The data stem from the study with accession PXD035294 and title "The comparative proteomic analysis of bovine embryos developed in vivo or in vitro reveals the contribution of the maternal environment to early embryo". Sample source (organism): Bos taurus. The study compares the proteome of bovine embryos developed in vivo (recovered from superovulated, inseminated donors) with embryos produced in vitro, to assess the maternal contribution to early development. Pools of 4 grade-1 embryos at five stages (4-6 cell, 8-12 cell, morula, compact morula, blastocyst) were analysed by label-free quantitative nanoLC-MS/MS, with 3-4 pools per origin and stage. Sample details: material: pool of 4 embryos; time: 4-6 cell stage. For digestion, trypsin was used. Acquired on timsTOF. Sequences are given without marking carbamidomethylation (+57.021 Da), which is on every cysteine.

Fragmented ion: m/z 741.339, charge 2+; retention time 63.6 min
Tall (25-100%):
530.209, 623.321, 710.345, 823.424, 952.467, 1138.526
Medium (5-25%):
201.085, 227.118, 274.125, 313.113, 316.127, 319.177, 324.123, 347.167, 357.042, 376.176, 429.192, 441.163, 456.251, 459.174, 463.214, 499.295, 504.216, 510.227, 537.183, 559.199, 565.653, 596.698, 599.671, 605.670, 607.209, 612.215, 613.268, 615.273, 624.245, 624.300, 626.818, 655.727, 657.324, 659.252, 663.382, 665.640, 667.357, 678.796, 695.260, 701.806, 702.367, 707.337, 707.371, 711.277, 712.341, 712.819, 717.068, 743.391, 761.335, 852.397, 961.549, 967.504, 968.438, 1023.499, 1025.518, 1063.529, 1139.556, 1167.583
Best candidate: DDIDAEISIYDGR (0.99)
Modifications: none | Molecular formula: C62H96N16O26 | Explained intensity: 52% | Backbone bonds with an ion: 8 of 12 | Precursor neutral mass: 1480.663 Da
Matched peaks: {"201.09": "int. AE", "347.17": "y3", "441.16": "b4-H2O", "459.17": "b4", "510.23": "y4", "530.21": "b5", "623.32": "y5", "659.25": "b6", "710.35": "y6", "823.42": "y7", "952.47": "y8", "1023.50": "y9", "1138.53": "y10"}